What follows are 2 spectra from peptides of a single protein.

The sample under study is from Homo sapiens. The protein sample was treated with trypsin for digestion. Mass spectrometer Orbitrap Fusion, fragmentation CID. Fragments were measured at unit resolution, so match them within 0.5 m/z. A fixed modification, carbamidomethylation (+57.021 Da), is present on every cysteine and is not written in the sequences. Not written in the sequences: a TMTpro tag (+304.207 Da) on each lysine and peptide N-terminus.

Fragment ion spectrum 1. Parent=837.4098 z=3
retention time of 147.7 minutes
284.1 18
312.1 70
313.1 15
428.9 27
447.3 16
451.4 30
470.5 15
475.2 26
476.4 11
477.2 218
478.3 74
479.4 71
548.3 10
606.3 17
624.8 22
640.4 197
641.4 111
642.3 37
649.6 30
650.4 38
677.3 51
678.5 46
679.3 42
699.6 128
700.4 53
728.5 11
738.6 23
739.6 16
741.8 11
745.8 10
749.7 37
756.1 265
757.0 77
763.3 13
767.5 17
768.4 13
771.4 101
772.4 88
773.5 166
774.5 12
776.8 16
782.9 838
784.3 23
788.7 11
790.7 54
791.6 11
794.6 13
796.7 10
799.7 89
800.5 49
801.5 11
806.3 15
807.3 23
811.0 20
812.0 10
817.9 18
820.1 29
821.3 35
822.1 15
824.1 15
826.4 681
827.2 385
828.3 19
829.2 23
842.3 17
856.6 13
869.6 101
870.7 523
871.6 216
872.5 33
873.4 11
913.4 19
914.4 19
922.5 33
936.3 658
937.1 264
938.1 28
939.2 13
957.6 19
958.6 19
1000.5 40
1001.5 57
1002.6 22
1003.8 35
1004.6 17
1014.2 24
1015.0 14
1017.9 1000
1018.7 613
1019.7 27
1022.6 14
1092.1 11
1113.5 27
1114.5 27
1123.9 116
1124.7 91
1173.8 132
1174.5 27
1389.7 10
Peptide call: HGEEVTPEDVLSAAMYPDVF
Match confidence: almost certain, 99%
Annotated peaks:
| m/z | ion |
|---|---|
| 428.9 | b5²⁺ |
| 477.2 | y4 |
| 478.3 | y4 iso1 |
| 640.4 | y5 |
| 699.6 | b10²⁺ |
| 756.1 | b11²⁺ |
| 771.4 | y6 |
| 799.7 | b12²⁺ |
| 870.7 | b14²⁺ |
| 936.3 | b15²⁺ |
| 1000.5 | y9 |
| 1017.9 | b16²⁺ |
| 1113.5 | y10 |
| 1123.9 | b18²⁺ |

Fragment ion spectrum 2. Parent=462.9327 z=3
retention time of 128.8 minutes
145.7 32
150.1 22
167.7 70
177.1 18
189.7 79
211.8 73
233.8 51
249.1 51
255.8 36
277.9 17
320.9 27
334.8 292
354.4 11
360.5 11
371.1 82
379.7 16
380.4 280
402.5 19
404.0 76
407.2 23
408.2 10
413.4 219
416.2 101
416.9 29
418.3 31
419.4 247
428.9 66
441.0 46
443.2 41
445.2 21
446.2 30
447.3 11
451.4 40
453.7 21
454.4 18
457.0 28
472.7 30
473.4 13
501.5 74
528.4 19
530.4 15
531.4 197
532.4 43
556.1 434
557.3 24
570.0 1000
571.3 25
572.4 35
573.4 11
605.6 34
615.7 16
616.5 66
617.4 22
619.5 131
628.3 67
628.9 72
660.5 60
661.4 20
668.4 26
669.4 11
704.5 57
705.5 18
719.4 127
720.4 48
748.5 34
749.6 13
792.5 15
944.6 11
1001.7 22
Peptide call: LLHYLGHVM
Match confidence: almost certain, 99%
Annotated peaks:
| m/z | ion |
|---|---|
| 150.1 | y1 |
| 249.1 | y2 |
| 334.8 | b3²⁺ |
| 380.4 | b7³⁺ |
| 413.4 | b8³⁺ |
| 416.2 | b4²⁺ |
| 418.3 | b1 |
| 428.9 | y7²⁺ |
| 443.2 | y4 |
| 501.5 | b6²⁺ |
| 531.4 | b2 |
| 532.4 | b2 iso1 |
| 556.1 | y5 |
| 570.0 | b7²⁺ |
| 619.5 | b8²⁺ |
| 668.4 | b3 |
| 669.4 | b3 iso1 |
| 719.4 | y6 |
| 720.4 | y6 iso1 |
| 1001.7 | b6 |

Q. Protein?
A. Pyruvate carboxylase, mitochondrial (PC, P11498).

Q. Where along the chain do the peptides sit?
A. LLHYLGHVM (500-508), HGEEVTPEDVLSAAMYPDVF (998-1017).

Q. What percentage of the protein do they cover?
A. The protein has 1178 residues and they cover 29 of them (2%).